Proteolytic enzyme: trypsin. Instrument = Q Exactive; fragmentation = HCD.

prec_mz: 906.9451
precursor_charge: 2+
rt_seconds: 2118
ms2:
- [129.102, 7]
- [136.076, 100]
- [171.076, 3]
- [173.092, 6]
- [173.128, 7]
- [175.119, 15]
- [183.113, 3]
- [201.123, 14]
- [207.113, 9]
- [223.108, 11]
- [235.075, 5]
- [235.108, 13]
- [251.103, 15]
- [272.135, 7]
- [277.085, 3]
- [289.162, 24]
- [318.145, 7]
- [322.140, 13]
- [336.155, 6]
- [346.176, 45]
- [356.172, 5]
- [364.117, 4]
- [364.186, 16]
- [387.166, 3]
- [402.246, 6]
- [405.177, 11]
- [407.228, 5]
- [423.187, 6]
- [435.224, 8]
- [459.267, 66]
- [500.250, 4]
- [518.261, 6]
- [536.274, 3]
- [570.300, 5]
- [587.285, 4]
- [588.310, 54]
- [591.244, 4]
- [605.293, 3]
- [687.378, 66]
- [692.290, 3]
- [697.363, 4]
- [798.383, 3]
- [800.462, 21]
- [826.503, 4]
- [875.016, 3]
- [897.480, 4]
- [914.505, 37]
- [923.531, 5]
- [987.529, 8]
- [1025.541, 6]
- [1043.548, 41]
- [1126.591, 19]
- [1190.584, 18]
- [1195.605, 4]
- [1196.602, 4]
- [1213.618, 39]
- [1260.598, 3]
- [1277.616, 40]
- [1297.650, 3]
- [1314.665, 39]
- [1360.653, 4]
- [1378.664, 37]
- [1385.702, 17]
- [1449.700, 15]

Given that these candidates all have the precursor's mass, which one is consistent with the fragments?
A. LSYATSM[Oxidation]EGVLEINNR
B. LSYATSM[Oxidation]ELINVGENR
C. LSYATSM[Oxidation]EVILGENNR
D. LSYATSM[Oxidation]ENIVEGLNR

LSYATSM[Oxidation]ENIVEGLNR, option D.

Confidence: 0.99
Peak annotations: {"175.119": "y1", "289.162": "y2", "402.246": "y3", "459.267": "y4", "588.310": "y5", "687.378": "y6", "800.462": "y7", "914.505": "y8", "1043.548": "y9", "1190.584": "y10", "1277.616": "y11", "1378.664": "y12", "1449.700": "y13", "201.123": "b2", "364.186": "b3", "435.224": "b4", "536.274": "b5", "272.135": "y2-NH3", "570.300": "y5-H2O", "897.480": "y8-NH3", "1025.541": "y9-H2O", "1126.591": "y10-CH4SO", "587.285": "y10-NH3^2", "1213.618": "y11-CH4SO", "1260.598": "y11-NH3", "1314.665": "y12-CH4SO", "1360.653": "y12-H2O", "1385.702": "y13-CH4SO", "183.113": "b2-H2O", "346.176": "b3-H2O", "518.261": "b5-H2O", "605.293": "b6-H2O", "173.128": "a2", "407.228": "a4", "173.092": "internal AT", "207.113": "internal YA-CO", "223.108": "internal SY-CO", "235.075": "internal SM[Oxidation]", "235.108": "internal YA", "251.103": "internal SY", "277.085": "internal M[Oxidation]E", "318.145": "internal YAT-H2O", "322.140": "internal SYA", "336.155": "internal YAT", "364.117": "internal SM[Oxidation]E", "423.187": "internal SYAT", "136.076": "imm(Y)"}